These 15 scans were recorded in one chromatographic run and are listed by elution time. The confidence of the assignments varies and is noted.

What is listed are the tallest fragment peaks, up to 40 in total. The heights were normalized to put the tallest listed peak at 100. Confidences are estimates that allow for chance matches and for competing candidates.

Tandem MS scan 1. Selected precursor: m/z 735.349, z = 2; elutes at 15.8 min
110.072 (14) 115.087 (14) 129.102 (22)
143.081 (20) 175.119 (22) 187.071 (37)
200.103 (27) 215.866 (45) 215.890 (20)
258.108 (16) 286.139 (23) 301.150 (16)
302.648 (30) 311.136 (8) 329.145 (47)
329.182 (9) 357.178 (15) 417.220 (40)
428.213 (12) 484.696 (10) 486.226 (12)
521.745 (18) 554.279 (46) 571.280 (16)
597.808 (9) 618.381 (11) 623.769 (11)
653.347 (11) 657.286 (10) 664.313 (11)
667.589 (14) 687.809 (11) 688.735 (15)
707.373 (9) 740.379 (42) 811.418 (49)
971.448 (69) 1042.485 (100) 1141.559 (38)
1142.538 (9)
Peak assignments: y1 +R 175.119; y4 +GAN 417.220; y5 +H 554.279; y6 +V 653.347; y7 +S 740.379; y8 +A 811.418; y9 +C(cam) 971.448; y9++ 486.226; y10 +A 1042.485; y10++ 521.745; y11 +V 1141.559; y11++ 571.280; y13++ +GE 664.313; b2 +AA 143.081; b3 +G 200.103; b4 +E 329.145; b5 +V 428.213; b4-H2O 311.136; a2 115.087; a4 301.150; int. GE 187.071; int. AGE 258.108; int. GEV 286.139; int. AGEV 357.178; imm H 110.072
Proposed peptides:
* AAGEVAC(cam)ASVHGANR (99%)

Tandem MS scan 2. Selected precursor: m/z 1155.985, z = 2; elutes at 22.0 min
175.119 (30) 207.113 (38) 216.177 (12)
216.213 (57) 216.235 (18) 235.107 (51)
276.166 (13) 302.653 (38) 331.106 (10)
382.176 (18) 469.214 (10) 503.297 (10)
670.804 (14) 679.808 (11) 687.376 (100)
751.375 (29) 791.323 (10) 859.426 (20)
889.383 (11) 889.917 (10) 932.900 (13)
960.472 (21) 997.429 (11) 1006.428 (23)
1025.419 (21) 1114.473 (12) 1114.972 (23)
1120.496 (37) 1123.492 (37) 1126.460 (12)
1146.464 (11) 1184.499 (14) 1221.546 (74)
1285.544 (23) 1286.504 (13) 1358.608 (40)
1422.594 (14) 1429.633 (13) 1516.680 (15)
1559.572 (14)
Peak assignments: y1 +R 175.119; y2 +T 276.166; y7 751.375; y11 1184.499; y12 +T 1285.544; y13 +H 1422.594; b2 +AY 235.107; b3 +F 382.176; b4 +S 469.214; b9 1025.419; b10 +T 1126.460; b11 +C(cam) 1286.504; b14 +TGD 1559.572; y7-CH4SO 687.376; y9-CH4SO 859.426; y10-CH4SO 960.472; y11-CH4SO 1120.496; y12-CH4SO 1221.546; y13-CH4SO 1358.608; y15-CH4SO 1516.680; a2 207.113; parent-H2O++ 1146.464
Proposed peptides:
* AYFSC(cam)TSAHTC(cam)TGDGTAM(ox)VTR with an M+1 precursor (99%)

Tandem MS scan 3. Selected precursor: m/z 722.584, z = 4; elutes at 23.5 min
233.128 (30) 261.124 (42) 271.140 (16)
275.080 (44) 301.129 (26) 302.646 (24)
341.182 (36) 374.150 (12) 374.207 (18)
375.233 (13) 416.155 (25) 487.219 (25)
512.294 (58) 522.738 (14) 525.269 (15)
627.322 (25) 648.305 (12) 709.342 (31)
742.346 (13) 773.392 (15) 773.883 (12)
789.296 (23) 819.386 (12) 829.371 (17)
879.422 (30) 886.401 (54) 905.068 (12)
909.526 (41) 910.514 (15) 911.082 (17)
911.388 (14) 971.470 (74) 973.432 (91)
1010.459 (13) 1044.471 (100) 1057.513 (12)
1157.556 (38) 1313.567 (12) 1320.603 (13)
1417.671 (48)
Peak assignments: y3 +TVR 375.233; y4 +H 512.294; y5 +D 627.322; y6 +D 742.346; y7 +S 829.371; y8 +G 886.401; y9 +S 973.432; y9++ 487.219; y10 +A 1044.471; y10++ 522.738; y11 +L 1157.556; y13 +PY 1417.671; y13++ 709.342; y14++ +K 773.392; y16++ +PD 879.422; y18++ +PS 971.470; y22+++ 819.386; b3 +GVN 271.140; int. PY-CO 233.128; int. PY 261.124; int. NC(cam) 275.080; int. YH 301.129; int. PDK 341.182; int. VNC(cam) 374.150; int. PYL 374.207; int. DYH 416.155; int. PSPDK 525.269
Proposed peptides:
* GVNC(cam)VDYHPSPDKPYLASGSDDHTVR with an M+1 precursor (99%)

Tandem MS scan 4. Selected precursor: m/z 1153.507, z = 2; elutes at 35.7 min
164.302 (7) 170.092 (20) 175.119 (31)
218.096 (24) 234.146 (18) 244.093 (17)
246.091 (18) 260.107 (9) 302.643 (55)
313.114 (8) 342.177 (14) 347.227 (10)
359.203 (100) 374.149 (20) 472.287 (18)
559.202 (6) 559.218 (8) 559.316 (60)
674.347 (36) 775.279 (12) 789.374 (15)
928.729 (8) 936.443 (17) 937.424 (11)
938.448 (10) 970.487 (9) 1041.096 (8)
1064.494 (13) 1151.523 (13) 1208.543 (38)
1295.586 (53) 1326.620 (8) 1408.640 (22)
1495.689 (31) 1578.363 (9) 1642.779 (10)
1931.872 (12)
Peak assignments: y1 +R 175.119; y3 +PS 359.203; y4 +L 472.287; y5 +S 559.316; y6 +D 674.347; y7 +D 789.374; y8 +F 936.443; y9 +Q 1064.494; y10 +S 1151.523; y11 +G 1208.543; y12 +S 1295.586; y14 +SL 1495.689; y15 +F 1642.779; y18 +DSS 1931.872; b2 +NM 246.091; b3 +Q 374.149; y3-NH3 342.177; a2 218.096; int. QD 244.093; int. MQ 260.107
Proposed peptides:
* NMQDSSFSLSGSQFDDSLPSR with an M+1 precursor (99%)

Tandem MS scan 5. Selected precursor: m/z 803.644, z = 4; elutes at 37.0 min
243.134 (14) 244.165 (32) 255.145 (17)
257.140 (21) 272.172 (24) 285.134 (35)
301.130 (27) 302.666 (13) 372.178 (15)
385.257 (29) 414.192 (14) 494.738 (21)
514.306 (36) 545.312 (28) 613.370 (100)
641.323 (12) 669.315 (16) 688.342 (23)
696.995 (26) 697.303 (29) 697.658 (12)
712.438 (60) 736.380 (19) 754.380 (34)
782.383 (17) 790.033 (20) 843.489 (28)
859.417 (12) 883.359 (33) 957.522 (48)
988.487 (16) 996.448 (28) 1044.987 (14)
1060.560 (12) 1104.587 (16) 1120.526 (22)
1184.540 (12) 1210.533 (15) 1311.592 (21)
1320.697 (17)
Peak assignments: y2 +PR 272.172; y3 +I 385.257; y4 +E 514.306; y5 +V 613.370; y6 +V 712.438; y7 +M 843.489; y8 +N 957.522; y9 +F 1104.587; b7 736.380; b9++ +HD 494.738; b15++ 859.417; b18+++ +SSN 669.315; b21++ +TFN 1184.540; b21+++ 790.033; y2-NH3 255.145; b19-H2O++ 1044.987; int. EI 243.134; int. FH-CO 257.140; int. FH 285.134
Proposed peptides:
* HGPISPFHDINLHHDSSNTFNMVVEIPR with an M+1 precursor (90%)

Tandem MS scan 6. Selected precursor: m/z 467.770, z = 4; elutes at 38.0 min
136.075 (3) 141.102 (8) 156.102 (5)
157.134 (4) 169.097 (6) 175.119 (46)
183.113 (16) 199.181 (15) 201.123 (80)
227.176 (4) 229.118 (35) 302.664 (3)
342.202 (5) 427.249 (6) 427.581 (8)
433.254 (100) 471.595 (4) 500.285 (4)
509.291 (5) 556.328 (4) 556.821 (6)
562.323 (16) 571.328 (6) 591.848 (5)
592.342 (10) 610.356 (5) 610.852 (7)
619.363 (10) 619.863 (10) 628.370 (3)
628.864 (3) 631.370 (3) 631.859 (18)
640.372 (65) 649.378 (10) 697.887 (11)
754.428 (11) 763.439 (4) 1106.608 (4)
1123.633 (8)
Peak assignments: y1 +R 175.119; y11++ 649.378; y11+++ 433.254; y12+++ +D 471.595; y13++ +L 763.439; y13+++ 509.291; b2 +ID 229.118; b3 +I 342.202; y9-H2O++ 556.328; y9-NH3++ 556.821; y10-H2O++ 591.848; y10-NH3++ 592.342; y11-H2O++ 640.372; y12-H2O++ 697.887; y13-H2O++ 754.428; a2 201.123; int. PA-CO 141.102; int. PA 169.097; int. IL-CO 199.181; int. IL 227.176
Proposed peptides:
* IDILDPALLRPGRFDR with an M+1 precursor (70%)
* anything else (30%)

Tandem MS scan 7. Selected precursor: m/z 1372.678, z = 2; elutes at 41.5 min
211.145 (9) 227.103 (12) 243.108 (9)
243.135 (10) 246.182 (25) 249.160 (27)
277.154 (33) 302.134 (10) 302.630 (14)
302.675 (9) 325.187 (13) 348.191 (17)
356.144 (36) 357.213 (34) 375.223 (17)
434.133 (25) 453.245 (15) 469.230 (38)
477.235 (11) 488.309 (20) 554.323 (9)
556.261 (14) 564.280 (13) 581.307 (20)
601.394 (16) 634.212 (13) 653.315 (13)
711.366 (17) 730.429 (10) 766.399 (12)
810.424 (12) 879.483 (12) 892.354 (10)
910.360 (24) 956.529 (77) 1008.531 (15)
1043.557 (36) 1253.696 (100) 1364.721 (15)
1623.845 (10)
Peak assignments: y2 +VK 246.182; y3 +E 375.223; y4 +I 488.309; y5 +L 601.394; y6 +E 730.429; y8 +PE 956.529; y9 +S 1043.557; y11 +PL 1253.696; y14 +NQQ 1623.845; b2 +YL 277.154; b3 +A 348.191; b4 +E 477.235; b8 910.360; y3-H2O 357.213; y12-NH3 1364.721; b8-H2O 892.354; a2 249.160; int. PI 211.145; int. PE 227.103; int. NQ 243.108; int. EL 243.135; int. AET 302.134; int. PIN 325.187; int. PEE 356.144; int. TGC(cam)D 434.133; int. PINQ 453.245; int. PEEL 469.230; int. PINQQ 581.307; int. PLSPEE 653.315
Proposed peptides:
* YLAETGC(cam)DPINQQPLSPEELIEVK with an M+1 precursor (98%)

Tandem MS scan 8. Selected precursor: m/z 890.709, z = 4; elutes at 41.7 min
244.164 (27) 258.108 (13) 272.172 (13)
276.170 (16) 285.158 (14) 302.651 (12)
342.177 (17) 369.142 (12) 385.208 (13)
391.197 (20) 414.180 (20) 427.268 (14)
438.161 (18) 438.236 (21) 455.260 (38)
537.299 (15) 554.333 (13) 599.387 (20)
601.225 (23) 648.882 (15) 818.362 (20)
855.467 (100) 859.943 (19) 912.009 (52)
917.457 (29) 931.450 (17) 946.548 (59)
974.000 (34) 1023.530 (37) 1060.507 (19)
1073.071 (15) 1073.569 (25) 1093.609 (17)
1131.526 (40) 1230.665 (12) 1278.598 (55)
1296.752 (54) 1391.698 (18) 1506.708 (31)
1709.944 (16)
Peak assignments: y2 +PK 244.164; y8 946.548; y9 +F 1093.609; y10 +H 1230.665; y15++ 859.943; y16++ +D 917.457; y17++ +L 974.000; y18++ +V 1023.530; y19++ +V 1073.071; b4 342.177; b5 +I 455.260; b6 +V 554.333; b5-NH3 438.236; b6-NH3 537.299; a5 427.268; int. GNI 285.158; y19++ M+1 1073.569
Proposed peptides:
* AVGNIVTGTDQQTQVVLDC(cam)GALSHFPQLLNHPK with an M+2 precursor (75%)
* AVGNIVTGTDQQ(deam)TQVVLDC(cam)GALSHFPQLLNHPK with an M+1 precursor (5%)
* AVGNIVTGTDQ(deam)QTQVVLDC(cam)GALSHFPQLLNHPK with an M+1 precursor (5%)
* AVGNIVTGTDQQTQ(deam)VVLDC(cam)GALSHFPQLLNHPK with an M+1 precursor (5%)

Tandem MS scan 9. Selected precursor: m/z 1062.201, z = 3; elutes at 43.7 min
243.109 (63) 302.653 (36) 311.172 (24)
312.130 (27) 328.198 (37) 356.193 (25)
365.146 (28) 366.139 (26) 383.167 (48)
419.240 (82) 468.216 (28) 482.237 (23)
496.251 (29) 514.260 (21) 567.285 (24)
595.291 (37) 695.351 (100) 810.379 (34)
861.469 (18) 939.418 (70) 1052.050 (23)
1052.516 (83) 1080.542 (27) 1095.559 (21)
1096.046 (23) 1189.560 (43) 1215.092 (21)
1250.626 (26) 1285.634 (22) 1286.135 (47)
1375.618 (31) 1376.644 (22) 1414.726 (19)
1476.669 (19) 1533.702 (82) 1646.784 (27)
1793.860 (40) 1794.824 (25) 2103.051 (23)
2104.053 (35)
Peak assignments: y3 +PFR 419.240; y5 +FE 695.351; y6 +D 810.379; y7 +E 939.418; y8 +I 1052.516; y9 +H 1189.560; y9++ 595.291; y11 +GE 1375.618; y12 +T 1476.669; y13 +G 1533.702; y14 +I 1646.784; y15 +F 1793.860; y18 +PIV 2103.051; y18++ 1052.050; y19++ +S 1095.559; y23++ 1285.634; b4 243.109; b5 +L 356.193; b7 +SA 514.260; b13 1080.542; b7-H2O 496.251; a5 328.198; y23++ M+1 1286.135; y18 M+1 2104.053
Proposed peptides:
* GGGALSAVAATHSPIVFIGTGEHIEDFEPFR with an M+2 precursor (99%)

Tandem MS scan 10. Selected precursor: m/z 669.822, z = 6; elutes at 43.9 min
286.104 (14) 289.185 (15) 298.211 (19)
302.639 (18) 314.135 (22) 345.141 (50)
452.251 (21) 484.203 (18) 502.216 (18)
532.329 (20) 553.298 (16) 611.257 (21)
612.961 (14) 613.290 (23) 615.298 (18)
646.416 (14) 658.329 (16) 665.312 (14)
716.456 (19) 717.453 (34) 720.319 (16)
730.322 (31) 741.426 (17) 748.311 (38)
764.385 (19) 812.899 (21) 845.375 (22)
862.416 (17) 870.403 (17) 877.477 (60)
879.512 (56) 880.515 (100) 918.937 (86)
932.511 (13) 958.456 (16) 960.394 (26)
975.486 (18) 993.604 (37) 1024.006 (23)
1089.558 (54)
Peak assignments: y3 +AAK 289.185; y4 +Y 452.251; y5 +T 553.298; y8 +PNL 877.477; y10 +PD 1089.558; y15++ 812.899; y16++ +D 870.403; y17++ +P 918.937; y17+++ 612.961; y19++ +PL 1024.006; b3 +ALL 298.211; b6 +MDN 658.329; b8 +FG 862.416; b9 +L 975.486; int. PES 314.135; int. PESST 502.216; int. PDFGGH 611.257; int. PESSTL 615.298; y17+++ M+1 613.290
Proposed peptides:
* ALLMDNFGLPESSTLDC(cam)TPLPDFGGHHPDPNLTYAAK with an M+2 precursor (90%)

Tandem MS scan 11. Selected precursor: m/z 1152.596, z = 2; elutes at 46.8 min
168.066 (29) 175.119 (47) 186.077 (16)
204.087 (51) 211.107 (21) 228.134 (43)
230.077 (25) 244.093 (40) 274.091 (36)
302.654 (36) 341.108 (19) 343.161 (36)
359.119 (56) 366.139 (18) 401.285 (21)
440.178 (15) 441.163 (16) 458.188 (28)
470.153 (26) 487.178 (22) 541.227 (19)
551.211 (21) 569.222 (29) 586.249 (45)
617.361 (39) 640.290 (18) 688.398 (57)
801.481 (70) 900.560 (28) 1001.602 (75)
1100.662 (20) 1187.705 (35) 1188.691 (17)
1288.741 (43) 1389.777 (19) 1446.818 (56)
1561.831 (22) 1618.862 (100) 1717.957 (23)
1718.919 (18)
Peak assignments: y1 +R 175.119; y3 +LL 401.285; y5 +SE 617.361; y6 +A 688.398; y7 +L 801.481; y8 +V 900.560; y9 +T 1001.602; y10 +V 1100.662; y11 +S 1187.705; y12 +T 1288.741; y13 +T 1389.777; y14 +G 1446.818; y15 +D 1561.831; y16 +G 1618.862; y17 +V 1717.957; b2 +VQ 228.134; b3 +D 343.161; b5 +NE 586.249; b2-NH3 211.107; b4-NH3 440.178; b5-NH3 569.222; int. DN 230.077; int. QD 244.093; int. DNE-H2O 341.108; int. DNE 359.119; int. DNEV 458.188; int. QDNE 487.178
Proposed peptides:
* VQDNEVGDGTTSVTVLASELLR with an M+1 precursor (99%)

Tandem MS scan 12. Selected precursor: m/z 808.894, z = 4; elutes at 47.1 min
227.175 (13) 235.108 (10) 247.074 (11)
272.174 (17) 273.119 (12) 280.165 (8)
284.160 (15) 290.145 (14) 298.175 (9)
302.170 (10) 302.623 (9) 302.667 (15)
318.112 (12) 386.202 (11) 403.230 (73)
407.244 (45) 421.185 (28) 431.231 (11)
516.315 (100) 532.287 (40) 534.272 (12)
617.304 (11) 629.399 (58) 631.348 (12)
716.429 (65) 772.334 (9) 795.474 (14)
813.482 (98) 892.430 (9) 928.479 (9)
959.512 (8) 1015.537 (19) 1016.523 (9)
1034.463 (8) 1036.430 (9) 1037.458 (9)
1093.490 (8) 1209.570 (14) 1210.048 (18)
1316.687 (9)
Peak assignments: y2 +DR 290.145; y3 +I 403.230; y4 +I 516.315; y5 +L 629.399; y6 +S 716.429; y7 +P 813.482; y7++ 407.244; y9 +SD 1015.537; b3 +TIS 302.170; y2-NH3 273.119; y3-NH3 386.202; y7-H2O 795.474; b3-H2O 284.160; b4-H2O 431.231; b5-H2O 617.304; int. LI 227.175; int. SF 235.108; int. MD 247.074; int. PSL-H2O 280.165; int. PSL 298.175; int. SFW 421.185; int. ISFW 534.272
Proposed peptides:
* TISFWLMDKEMYTHMSTLSDPSLIIDR with an M+2 precursor (90%)

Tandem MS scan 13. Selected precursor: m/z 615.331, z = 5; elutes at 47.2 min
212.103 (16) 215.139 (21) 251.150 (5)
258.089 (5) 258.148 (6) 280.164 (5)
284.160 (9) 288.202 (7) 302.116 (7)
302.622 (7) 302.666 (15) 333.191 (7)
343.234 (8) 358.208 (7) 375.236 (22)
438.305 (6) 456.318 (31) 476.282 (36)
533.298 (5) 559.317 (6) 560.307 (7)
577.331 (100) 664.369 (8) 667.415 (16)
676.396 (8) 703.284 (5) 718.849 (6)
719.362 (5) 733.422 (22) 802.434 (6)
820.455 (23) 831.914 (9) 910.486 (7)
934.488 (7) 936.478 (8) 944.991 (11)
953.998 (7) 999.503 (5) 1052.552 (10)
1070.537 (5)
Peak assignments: y2 +LR 288.202; y3 +S 375.236; y4 +T 476.282; y5 +T 577.331; y6 +V 676.396; y7 +G 733.422; y8 +S 820.455; y10 +TM 1052.552; b2 +TL 215.139; b3 +K 343.234; b4 +L 456.318; b6 +PN 667.415; b16++ 910.486; b17++ +S 953.998; y3-NH3 358.208; y5-H2O 559.317; y5-NH3 560.307; y5-H2O++ 280.164; y8-H2O 802.434; b4-H2O 438.305; b17-H2O++ 944.991; int. PN 212.103; int. HL 251.150
Proposed peptides:
* TLKLPNPNYSDLNHLVSLTMSGVTTSLR with an M+1 precursor (99%)

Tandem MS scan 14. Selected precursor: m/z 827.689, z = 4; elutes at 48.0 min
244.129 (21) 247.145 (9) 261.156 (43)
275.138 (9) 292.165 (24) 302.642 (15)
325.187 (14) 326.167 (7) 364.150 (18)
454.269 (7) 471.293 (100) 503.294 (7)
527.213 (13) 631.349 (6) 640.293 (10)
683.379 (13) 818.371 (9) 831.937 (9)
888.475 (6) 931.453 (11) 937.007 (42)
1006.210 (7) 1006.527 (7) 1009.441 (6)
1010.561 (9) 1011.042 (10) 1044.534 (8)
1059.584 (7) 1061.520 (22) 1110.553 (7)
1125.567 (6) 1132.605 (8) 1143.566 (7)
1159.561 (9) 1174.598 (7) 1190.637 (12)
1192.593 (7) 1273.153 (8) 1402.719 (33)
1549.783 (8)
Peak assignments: y2 +NK 261.156; y4 +PL 471.293; y6 +PD 683.379; y14++ 831.937; y15++ +L 888.475; y16++ +P 937.007; b2 +YK 292.165; b6 818.371; b7 +I 931.453; b8 +L 1044.534; b9 +D 1159.561; y2-NH3 244.129; y4-NH3 454.269; b2-NH3 275.138; int. PLN 325.187; int. TDF 364.150; int. TDFY 527.213
Proposed peptides:
* YKTDFYILDKFPLAIRPFYTMPDPLNK with an M+1 precursor (90%)

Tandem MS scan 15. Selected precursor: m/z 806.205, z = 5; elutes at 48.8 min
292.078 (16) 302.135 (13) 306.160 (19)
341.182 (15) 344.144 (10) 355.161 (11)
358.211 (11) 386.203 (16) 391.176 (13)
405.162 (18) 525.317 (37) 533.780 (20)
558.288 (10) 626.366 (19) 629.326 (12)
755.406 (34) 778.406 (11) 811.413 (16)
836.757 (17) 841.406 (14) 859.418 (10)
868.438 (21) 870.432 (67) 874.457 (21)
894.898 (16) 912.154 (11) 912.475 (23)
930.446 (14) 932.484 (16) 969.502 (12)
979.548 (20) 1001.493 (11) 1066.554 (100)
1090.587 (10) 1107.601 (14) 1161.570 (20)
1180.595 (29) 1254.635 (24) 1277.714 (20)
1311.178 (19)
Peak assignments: y5 525.317; y6 +T 626.366; y7 +E 755.406; y8 +D 870.432; y9 +V 969.502; y10 +P 1066.554; y10++ 533.780; y11 +N 1180.595; y15++ 811.413; y16++ +N 868.438; y17++ +K 932.484; y21++ 1161.570; y23++ +SV 1254.635; y23+++ 836.757; y24++ +L 1311.178; y24+++ 874.457; y25+++ +I 912.154; b4 386.203; b6 +TA 558.288; b7 +A 629.326; b9 +TE 859.418; b10 +A 930.446; b11 +A 1001.493; b9-H2O 841.406; a4 358.211; int. C(cam)M 292.078; int. ATE 302.135; int. VDE 344.144; int. C(cam)MI 405.162
Proposed peptides:
* SNAITAATEAAC(cam)MILSVDETIKNPESKNPVDETPVGPR with an M+1 precursor (99%)

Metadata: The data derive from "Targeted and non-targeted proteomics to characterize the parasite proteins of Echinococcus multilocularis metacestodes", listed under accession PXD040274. Species of origin: Echinococcus multilocularis. Experimental condition: material: metacestode vesicle tissue; method: nanoLC C18, Q Exactive, data-dependent label-free. Proteins were proteolysed with trypsin. Ion dissociation was performed by HCD.